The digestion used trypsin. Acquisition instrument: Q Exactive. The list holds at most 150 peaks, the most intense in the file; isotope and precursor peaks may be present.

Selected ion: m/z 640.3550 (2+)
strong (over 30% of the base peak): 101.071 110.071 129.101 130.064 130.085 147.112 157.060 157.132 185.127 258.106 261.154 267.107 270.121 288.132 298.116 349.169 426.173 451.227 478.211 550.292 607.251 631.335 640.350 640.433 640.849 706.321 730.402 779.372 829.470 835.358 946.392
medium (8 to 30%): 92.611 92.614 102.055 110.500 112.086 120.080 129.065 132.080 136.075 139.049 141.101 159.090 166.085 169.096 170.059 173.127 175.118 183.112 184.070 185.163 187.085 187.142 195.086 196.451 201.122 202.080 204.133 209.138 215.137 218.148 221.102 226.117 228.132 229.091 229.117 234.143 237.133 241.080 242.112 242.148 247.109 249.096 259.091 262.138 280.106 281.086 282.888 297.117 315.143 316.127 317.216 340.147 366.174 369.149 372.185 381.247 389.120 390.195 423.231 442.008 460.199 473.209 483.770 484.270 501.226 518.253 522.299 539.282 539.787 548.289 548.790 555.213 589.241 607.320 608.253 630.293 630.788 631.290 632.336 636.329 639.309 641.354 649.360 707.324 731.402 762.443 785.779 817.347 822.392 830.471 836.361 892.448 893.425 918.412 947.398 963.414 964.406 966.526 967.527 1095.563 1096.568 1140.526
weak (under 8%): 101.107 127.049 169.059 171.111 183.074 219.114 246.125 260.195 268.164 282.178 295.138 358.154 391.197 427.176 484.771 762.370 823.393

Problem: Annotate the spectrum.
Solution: 147.11 y1+ +K, 204.13 y2+ +G, 261.15 y3+ +G, 390.20 y4+ +E, 518.25 y5+ +Q, 631.34 y6+ +L, 730.40 y7+ +V, 829.47 y8+ +V, 966.53 y9+ +H, 483.77 y9++, 1095.56 y10+ +E, 548.29 y10++, 185.13 b2+ +AI, 451.23 b4+ +EH, 550.29 b5+ +V, 649.36 b6+ +V, 762.44 b7+ +L, 129.10 y1-H2O+, 130.09 y1-NH3+, 372.19 y4-H2O+, 501.23 y5-NH3+, 539.28 y10-H2O++, 157.13 a2+, 423.23 a4+, 522.30 a5+, 640.35 p++, 366.17 int(EHV), 101.07 imm. Q, 101.11 imm. K, 102.06 imm. E, 110.07 imm. H, 391.20 y4+ M+1, 484.27 y9++ M+1, 484.77 y9++ M+2, 539.79 y10-H2O++ M+1, 548.79 y10++ M+1, 632.34 y6+ M+1, 640.85 p++ M+1, 641.35 p++ M+2, 731.40 y7+ M+1, 830.47 y8+ M+1, 967.53 y9+ M+1, 1096.57 y10+ M+1

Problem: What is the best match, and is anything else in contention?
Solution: AIEHVVLQEGGK [0.99]
Probable second peptide in the scan: EWQEVEESDK (2+, m/z 639.78): 262.14 y2+, 316.13 b2+, 349.17 y3+, 478.21 y4+, 607.25 y5+, 706.32 y6+, 835.36 y7+, 963.41 y8+